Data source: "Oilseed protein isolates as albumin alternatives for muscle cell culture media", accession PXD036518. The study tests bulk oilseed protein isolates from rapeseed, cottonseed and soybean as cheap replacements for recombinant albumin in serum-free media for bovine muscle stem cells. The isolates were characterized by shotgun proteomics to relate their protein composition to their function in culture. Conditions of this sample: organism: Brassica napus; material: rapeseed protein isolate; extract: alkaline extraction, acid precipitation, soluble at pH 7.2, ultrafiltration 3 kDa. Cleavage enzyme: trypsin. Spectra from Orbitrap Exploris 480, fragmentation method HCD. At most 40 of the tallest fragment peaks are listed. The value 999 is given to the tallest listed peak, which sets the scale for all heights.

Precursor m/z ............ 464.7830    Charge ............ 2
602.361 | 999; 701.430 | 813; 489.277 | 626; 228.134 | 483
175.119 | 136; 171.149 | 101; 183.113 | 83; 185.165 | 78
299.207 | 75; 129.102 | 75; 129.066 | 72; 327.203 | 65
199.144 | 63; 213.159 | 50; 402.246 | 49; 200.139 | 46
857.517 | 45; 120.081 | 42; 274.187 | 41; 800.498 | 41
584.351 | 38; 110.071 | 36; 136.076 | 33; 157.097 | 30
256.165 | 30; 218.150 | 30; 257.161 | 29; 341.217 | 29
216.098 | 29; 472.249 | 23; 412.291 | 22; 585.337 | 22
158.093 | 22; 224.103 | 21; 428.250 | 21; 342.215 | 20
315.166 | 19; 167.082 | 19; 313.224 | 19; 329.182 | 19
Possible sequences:
1) AGVVLSQVR - 0.99
Formula: C40H73N13O12
Monoisotopic mass: 927.5502 Da
Observed mass: 927.551 Da
Matched peaks:
602.361 | 999 y5; 701.430 | 813 y6; 489.277 | 626 y4; 228.134 | 483 b3
175.119 | 136 y1; 171.149 | 101 internal VV-CO; 183.113 | 83 n/a; 185.165 | 78 internal VL-CO
299.207 | 75 a4; 129.102 | 75 internal GV-CO; 129.066 | 72 b2; 327.203 | 65 b4
199.144 | 63 internal VV; 213.159 | 50 internal VL; 402.246 | 49 y3; 200.139 | 46 a3
857.517 | 45 y8; 120.081 | 42 n/a; 274.187 | 41 y2; 800.498 | 41 y7
584.351 | 38 y5-H2O; 110.071 | 36 n/a; 136.076 | 33 n/a; 157.097 | 30 internal GV
256.165 | 30 internal GVV; 218.150 | 30 n/a; 257.161 | 29 y2-NH3; 341.217 | 29 n/a
216.098 | 29 internal SQ; 472.249 | 23 y4-NH3; 412.291 | 22 n/a; 585.337 | 22 y5-NH3
158.093 | 22 y1-NH3; 224.103 | 21 n/a; 428.250 | 21 internal VLSQ; 342.215 | 20 y6-H2O++
315.166 | 19 internal SQV; 167.082 | 19 n/a; 313.224 | 19 n/a; 329.182 | 19 internal LSQ